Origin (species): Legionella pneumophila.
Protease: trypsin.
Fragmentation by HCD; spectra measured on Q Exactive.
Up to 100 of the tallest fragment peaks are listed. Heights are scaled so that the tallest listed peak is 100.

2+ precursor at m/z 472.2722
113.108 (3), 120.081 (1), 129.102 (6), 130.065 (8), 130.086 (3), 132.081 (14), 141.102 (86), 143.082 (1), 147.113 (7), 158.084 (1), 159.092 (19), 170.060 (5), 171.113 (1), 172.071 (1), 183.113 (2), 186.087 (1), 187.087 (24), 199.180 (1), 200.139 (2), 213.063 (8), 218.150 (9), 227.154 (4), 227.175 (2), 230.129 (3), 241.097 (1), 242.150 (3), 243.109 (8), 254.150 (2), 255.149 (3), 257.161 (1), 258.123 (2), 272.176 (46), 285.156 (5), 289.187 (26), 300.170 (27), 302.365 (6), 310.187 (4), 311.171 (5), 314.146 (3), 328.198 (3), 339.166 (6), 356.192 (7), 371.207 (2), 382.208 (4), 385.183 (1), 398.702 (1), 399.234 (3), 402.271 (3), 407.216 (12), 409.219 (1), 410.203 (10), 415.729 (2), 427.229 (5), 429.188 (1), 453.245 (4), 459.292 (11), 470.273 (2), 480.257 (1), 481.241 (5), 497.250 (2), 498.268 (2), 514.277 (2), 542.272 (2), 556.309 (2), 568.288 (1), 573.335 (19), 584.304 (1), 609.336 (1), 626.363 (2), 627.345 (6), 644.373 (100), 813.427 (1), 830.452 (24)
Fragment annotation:
y7 644.373
a2 272.176
b2 300.170
y3 289.187
y8 830.452
imm W 159.092
y6 573.335
y8-NH3++ 407.216
y5 459.292
y2 218.150
int(ANG) 243.109
int(ANGI) 356.192
y1 147.113
y7-NH3 627.345
y1-H2O 129.102
int(NGI) 285.156
y1-NH3 130.086
y4 402.271
int(GIA) 242.150
int(WA-CO) 230.129
b5 542.272
int(WA) 258.123
y6-NH3 556.309
y8++ 415.729
y2-H2O 200.139
a5 514.277
b3 371.207
int(GI) 171.113
int(AN) 186.087
y8-NH3 813.427
int(WANG) 429.188
int(NG) 172.071
int(AA) 143.082
Assignment: LWANGIAAK
ID confidence: 99%
Modified residues: none
Formula: C44H70N12O11
Precursor error: +1.2 ppm
Matched intensity: 60%
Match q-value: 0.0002
Measured neutral mass: 942.530 Da
Termini: one end was not made by the enzyme
Residues the ladder does not order: none